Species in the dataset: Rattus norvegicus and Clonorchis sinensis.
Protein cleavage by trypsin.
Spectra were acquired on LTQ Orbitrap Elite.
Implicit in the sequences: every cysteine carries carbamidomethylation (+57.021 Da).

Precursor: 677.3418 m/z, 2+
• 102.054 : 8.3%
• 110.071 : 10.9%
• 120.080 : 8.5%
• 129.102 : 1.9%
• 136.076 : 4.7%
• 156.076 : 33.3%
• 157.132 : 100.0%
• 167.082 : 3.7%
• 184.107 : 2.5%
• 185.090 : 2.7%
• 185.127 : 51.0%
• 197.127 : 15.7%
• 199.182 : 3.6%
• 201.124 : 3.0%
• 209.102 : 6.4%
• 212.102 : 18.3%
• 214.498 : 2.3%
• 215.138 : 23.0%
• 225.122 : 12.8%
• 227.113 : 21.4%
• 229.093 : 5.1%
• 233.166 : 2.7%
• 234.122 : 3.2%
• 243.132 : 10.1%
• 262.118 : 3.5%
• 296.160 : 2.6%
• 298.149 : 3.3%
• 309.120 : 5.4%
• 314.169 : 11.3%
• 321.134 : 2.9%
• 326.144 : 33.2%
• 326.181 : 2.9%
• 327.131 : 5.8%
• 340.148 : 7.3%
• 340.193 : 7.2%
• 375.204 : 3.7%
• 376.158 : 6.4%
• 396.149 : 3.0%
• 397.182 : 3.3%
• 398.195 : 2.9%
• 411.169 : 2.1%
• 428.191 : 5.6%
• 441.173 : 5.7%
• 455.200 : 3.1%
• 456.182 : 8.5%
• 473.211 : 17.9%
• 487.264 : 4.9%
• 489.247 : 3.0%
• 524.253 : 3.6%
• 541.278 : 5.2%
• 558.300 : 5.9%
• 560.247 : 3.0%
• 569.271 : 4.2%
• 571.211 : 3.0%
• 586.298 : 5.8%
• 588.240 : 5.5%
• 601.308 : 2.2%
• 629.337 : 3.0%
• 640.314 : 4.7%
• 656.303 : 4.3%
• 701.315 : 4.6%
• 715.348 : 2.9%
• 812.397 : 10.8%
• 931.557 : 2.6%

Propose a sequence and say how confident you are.
AIELDPNNFLAH - 0.99

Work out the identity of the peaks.
- 102.054: imm E
- 110.071: imm H
- 120.080: imm F
- 156.076: y(1)+
- 157.132: a(2)+
- 184.107: int(PN-CO)
- 185.127: b(2)+
- 209.102: y(2)-H2O+
- 212.102: int(PN)
- 215.138: int(IE-CO)
- 225.122: int(IE-H2O)
- 227.113: y(2)+
- 229.093: int(NN)
- 234.122: int(NF-CO)
- 243.132: int(IE)
- 262.118: int(NF)
- 296.160: b(3)-H2O+
- 314.169: b(3)+
- 326.144: int(PNN)
- 340.193: y(3)+
- 376.158: int(NNF)
- 441.173: int(DPNN)
- 473.211: int(PNNF)
- 487.264: y(4)+
- 586.298: int(PNNFL)
- 601.308: y(5)+
- 715.348: y(6)+
- 812.397: y(7)+

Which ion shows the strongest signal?
The peak at m/z 157.132 is a(2)+: the first 2 residues (AI), charge 1+, minus CO.